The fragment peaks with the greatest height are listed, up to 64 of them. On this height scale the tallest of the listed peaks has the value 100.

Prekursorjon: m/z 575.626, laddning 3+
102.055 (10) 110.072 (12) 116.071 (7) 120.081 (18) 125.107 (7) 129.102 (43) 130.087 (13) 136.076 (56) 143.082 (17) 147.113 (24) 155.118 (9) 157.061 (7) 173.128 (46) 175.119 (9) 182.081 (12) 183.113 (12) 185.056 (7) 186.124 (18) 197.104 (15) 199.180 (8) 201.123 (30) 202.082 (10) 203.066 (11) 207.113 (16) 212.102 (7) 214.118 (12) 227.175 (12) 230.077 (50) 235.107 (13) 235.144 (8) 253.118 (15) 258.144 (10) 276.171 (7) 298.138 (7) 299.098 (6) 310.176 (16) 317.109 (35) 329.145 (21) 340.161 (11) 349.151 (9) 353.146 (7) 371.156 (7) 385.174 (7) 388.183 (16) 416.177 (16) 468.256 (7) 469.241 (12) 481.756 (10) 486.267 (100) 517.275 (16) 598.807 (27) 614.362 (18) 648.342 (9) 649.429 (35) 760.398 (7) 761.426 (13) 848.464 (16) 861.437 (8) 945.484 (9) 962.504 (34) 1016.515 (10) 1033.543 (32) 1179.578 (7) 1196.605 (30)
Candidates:
1. LSDNVYANSFKPNQK	99%
Modified residues: none
Elemental formula: C76H117N21O25
Monoisotopic mass: 1723.8529 Da
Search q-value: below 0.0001
Protein: H/ACA ribonucleoprotein complex subunit 1 (Gar1, Q7KVQ0)
Residues: 126-140
Taxon: Drosophila melanogaster
Precursor neutral mass: 1723.856 Da
Fragment ions: 120.081 F immonium, 129.102 y1-H2O, 130.087 y1-NH3, 136.076 Y immonium, 147.113 y1, 173.128 a2, 183.113 b2-H2O, 185.056 internal-SD-H2O, 186.124 internal-NV-CO, 201.123 b2, 202.082 internal-NS, 203.066 internal-SD, 207.113 internal-YA-CO, 212.102 internal-PN, 214.118 internal-NV, 230.077 internal-DN, 235.107 internal-YA, 258.144 y2-NH3, 276.171 internal-FK, 298.138 b3-H2O, 299.098 internal-SDN-H2O, 317.109 internal-SDN, 329.145 internal-DNV, 340.161 internal-PNQ, 349.151 internal-YAN, 416.177 internal-SDNV, 468.256 y4-H2O, 469.241 y4-NH3, 481.756 y8(2+), 486.267 y4, 517.275 y9(2+), 598.807 y10(2+), 614.362 y5, 648.342 y11(2+), 761.426 y6, 848.464 y7, 945.484 y8-NH3, 962.504 y8, 1016.515 y9-NH3, 1033.543 y9, 1179.578 y10-NH3, 1196.605 y10

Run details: Sampled organism(s): Drosophila melanogaster. Protease used: trypsin. Run on Q Exactive, fragmented with HCD.